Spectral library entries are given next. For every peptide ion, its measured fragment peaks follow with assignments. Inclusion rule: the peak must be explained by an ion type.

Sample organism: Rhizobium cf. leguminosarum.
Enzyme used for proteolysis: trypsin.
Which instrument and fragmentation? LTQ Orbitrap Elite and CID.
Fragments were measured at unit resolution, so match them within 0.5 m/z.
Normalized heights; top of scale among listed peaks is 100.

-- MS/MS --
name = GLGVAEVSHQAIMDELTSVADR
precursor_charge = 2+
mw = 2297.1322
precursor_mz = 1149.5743
mass	Relative intensity	label
547.24	19	y5
648.22	24	y6
761.33	15	y7
832.43	15	b9-H2O
850.50	18	b9
872.43	14	y8-H2O
890.36	90	y8
891.38	39	y8 iso1
960.44	19	b10-H2O
978.50	76	b10
979.50	31	b10 iso1
986.95	23	y18²⁺
1005.51	51	y9
1006.51	20	y9 iso1
1049.46	39	b11
1050.53	14	b11 iso1
1064.99	30	y20²⁺
1118.45	17	y10-H2O
1136.52	93	y10
1137.51	31	y10 iso1
1162.60	38	b12
1163.76	20	b12 iso1
1249.62	49	y11
1250.60	43	y11 iso1
1293.68	30	b13
1294.56	14	b13 iso1
1320.63	95	y12
1321.63	86	y12 iso1
1408.75	40	b14
1409.70	33	b14 iso1
1431.70	31	y13-NH3
1448.65	48	y13
1449.73	44	y13 iso1
1585.85	52	y14
1650.90	19	b16
1672.74	100	y15
1673.82	77	y15 iso1
1771.90	16	y16
1772.84	19	y16 iso1
Chance of being right: 99%

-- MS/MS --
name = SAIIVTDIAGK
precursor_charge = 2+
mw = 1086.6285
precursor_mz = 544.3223
mass	Relative intensity	label
203.87	7	y2
271.92	30	b3
357.03	10	a4
367.01	3	b4-H2O
385.09	32	b4
386.18	4	b4 iso1
388.09	3	y4
465.10	38	y9²⁺
484.18	28	b5
503.08	16	y5
504.09	5	y5 iso1
535.11	14	p-H2O²⁺
567.12	3	b6-H2O
585.18	15	b6
586.33	3	b6 iso1
604.17	63	y6
700.13	6	b7
703.22	100	y7
813.31	7	b8
816.35	99	y8
817.33	63	y8 iso1
884.37	18	b9
929.39	20	y9
Chance of being right: 99%

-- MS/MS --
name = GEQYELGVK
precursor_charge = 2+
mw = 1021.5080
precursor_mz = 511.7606
mass	Relative intensity	label
303.03	24	y3
314.97	18	b3
409.66	27	y7-H2O²⁺
416.21	12	y4
417.19	4	y4 iso1
418.59	100	y7²⁺
478.10	9	b4
502.68	80	p-H2O²⁺
545.32	20	y5
546.36	6	y5 iso1
590.21	3	b5-NH3
607.17	7	b5
702.18	4	b6-H2O
708.36	82	y6
709.29	23	y6 iso1
720.22	16	b6
721.20	4	b6 iso1
759.24	2	b7-H2O
777.21	6	b7
819.36	7	y7-NH3
820.29	5	y7-NH3 iso1
836.38	49	y7
837.40	21	y7 iso1
859.38	5	b8-NH3
876.36	35	b8
877.36	10	b8 iso1
Chance of being right: 99%